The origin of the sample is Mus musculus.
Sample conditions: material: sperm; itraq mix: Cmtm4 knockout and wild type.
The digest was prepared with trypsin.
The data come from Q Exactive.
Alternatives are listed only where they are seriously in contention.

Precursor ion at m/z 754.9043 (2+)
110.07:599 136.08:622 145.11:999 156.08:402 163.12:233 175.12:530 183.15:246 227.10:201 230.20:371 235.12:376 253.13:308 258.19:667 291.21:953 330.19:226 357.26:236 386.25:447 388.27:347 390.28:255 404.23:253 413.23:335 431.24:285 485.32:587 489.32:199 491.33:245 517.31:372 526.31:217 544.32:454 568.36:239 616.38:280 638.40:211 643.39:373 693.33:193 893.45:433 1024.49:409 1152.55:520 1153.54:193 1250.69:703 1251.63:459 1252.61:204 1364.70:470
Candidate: (itraq4)-LVQMSIC(cam)SSLAR (0.99)
PTMs: an iTRAQ 4-plex tag on the N-terminus and carbamidomethylation on C7 | Calculated monoisotopic mass: 1507.7973 Da | Protein match: 3'(2'),5'-bisphosphate nucleotidase 1 (Bpnt1, Q9Z0S1) | Stretches of unproven order: S5-I6, C7-A11
Matched peaks:
intact tag: 145.11
b1: 258.19
b3: 485.32
y1: 175.12
y10: 1152.55
y11: 1251.63
y8: 893.45
y9: 1024.49
a1: 230.20
b2: 357.26
y6: 693.33